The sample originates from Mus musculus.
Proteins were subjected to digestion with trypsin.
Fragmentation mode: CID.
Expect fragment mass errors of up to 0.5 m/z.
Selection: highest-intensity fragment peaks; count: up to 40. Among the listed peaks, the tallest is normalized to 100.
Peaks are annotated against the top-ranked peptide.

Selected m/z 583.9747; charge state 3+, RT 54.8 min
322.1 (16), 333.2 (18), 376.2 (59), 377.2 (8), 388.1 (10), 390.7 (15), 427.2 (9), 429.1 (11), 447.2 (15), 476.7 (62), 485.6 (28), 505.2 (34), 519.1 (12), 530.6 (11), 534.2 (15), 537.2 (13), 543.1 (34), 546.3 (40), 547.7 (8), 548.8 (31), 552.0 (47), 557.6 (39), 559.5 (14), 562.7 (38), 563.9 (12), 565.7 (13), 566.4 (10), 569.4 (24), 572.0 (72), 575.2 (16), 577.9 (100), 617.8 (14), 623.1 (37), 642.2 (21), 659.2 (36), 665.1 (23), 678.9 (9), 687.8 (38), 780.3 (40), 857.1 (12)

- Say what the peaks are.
  - 577.9: parent-H2O+++
- 572.0: b4
- 476.7: b8-H2O++
- 376.2: y1
- 546.3: y7++
- 780.3: y4
- 687.8: b11++
- 623.1: b10++
- 659.2: b5
- 543.1: b9++
- 505.2: y2
- 485.6: b8++
- 665.1: y3
- 333.2: y3++
- 534.2: b9-H2O++
- 390.7: y4++
- 447.2: y5++
- 429.1: b7++
- 388.1: b2
- 678.9: b11-H2O++
- 377.2: y1 isotope

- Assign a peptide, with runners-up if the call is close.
  [TMT6plex]-SAPSSPTLDC[Carbamidomethyl]EK[TMT6plex] (confidence 0.99)

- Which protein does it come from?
  Nuclear distribution protein nudE-like 1 (Ndel1, Q9ERR1), residues 194 to 205.

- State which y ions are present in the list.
  y1, y2, y3, y4, y5 and y7.

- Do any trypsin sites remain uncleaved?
  Missed sites: 0.

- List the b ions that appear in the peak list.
  b2, b4, b5, b7, b8, b9, b10 and b11.